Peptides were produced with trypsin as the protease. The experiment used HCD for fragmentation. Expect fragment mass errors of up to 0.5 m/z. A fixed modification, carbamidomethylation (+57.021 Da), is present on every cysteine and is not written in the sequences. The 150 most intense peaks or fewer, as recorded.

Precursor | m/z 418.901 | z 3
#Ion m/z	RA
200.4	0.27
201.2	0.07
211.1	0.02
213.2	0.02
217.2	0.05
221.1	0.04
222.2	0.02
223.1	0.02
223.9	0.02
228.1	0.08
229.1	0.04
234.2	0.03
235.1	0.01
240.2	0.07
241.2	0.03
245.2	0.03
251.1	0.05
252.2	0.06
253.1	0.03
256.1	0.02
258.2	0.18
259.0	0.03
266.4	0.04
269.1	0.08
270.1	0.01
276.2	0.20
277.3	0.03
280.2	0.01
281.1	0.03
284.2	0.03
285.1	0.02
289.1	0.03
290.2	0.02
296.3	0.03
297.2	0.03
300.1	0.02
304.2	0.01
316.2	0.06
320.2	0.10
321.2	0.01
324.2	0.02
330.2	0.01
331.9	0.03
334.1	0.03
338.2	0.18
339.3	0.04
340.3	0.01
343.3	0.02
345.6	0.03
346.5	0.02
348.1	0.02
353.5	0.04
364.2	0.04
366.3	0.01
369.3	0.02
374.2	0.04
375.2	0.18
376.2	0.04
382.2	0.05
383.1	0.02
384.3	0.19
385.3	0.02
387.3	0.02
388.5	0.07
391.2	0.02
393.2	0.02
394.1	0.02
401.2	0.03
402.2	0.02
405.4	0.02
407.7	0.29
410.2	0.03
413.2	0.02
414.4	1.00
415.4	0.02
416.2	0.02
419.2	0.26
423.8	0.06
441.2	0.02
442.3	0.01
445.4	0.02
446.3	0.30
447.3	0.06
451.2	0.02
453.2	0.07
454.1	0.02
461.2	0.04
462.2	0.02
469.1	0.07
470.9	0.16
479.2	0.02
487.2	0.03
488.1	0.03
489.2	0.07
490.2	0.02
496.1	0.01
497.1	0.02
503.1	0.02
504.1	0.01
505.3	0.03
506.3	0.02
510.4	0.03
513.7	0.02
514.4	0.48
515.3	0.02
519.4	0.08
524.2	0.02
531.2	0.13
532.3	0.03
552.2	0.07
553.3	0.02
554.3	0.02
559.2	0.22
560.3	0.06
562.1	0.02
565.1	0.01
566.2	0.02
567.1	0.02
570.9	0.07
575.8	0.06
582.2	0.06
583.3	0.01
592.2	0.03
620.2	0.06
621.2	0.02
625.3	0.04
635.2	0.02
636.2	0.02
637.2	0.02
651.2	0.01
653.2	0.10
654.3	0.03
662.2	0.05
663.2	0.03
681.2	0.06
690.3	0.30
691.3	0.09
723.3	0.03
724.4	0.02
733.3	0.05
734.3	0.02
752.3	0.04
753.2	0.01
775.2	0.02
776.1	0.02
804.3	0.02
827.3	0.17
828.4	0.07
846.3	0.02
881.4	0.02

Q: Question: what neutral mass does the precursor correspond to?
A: Result 1253.681 Da; calc: (m/z − 1.00728) × 3.

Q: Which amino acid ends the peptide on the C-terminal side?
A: Lysine, written K.

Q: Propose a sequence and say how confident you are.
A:
#1 NISIHMLAVEK (prob. 0.99)

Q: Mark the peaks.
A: {"276.2": "y2", "375.2": "y3", "446.3": "y4", "559.2": "y5", "690.3": "y6", "827.3": "y7", "414.4": "y7^2", "470.9": "y8^2", "514.4": "y9^2", "228.1": "b2", "258.2": "y2-18", "376.2": "y3+i", "447.3": "y4+i", "560.3": "y5+i", "691.3": "y6+i", "828.4": "y7+i"}

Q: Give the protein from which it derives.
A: Putative dipeptidase YkvY (ykvY, O31689), residues 94 to 104.

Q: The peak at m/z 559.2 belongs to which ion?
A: Ion: y5. m/z: 559.2. Corresponds to the last 5 residues (LAVEK), charge 1+.

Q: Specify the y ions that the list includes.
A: y2, y3, y4, y5, y6, y7, y8 and y9.

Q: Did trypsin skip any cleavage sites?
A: The peptide contains none.